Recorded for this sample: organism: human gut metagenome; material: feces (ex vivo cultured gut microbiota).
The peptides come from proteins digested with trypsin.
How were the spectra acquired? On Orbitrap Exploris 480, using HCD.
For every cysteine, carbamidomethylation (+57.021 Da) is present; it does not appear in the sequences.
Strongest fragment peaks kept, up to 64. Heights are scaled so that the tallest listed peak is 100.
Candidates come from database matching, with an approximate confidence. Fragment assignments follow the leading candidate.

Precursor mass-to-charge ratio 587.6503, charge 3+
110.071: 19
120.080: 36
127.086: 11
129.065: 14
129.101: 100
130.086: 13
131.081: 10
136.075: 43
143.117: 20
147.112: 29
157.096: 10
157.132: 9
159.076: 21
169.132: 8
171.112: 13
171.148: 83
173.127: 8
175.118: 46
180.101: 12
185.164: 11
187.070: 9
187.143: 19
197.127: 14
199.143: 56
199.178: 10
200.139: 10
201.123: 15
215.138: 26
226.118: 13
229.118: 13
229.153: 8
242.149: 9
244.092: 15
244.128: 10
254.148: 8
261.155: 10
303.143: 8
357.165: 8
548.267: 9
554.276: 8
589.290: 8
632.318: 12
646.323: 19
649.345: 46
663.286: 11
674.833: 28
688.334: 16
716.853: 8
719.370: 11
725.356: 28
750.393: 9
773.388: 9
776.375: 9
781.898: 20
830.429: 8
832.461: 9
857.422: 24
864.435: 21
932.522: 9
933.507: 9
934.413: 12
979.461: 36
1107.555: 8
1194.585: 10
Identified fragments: 171.15 = a_2; 199.14 = b_2; 175.12 = y_1; 649.35 = y_5; 120.08 = immonium F; 979.46 = y_8; 674.83 = y_12^2; 725.36 = y_13^2; 215.14 = int. LT; 864.44 = y_7; 159.08 = int. TG; 781.90 = y_14^2; 646.32 = y_11^2; 187.14 = int. LT-CO; 197.13 = int. LT-H2O; 632.32 = y_5-NH3; 1194.59 = y_10; 131.08 = int. TG-CO; 244.13 = int. KD; 750.39 = y_6; 773.39 = y_14-NH3^2; 554.28 = y_9^2; 1107.56 = y_9; 589.29 = y_10-NH3^2
Best hit: VVLTGPSKDNTPMFVR (prob. 99%)
Theoretical neutral mass: 1759.9291 Da
Precursor error: -0.0 ppm
Explained intensity: 50%
Bond coverage: 11 of 15
Order not shown by the fragments: P12-V15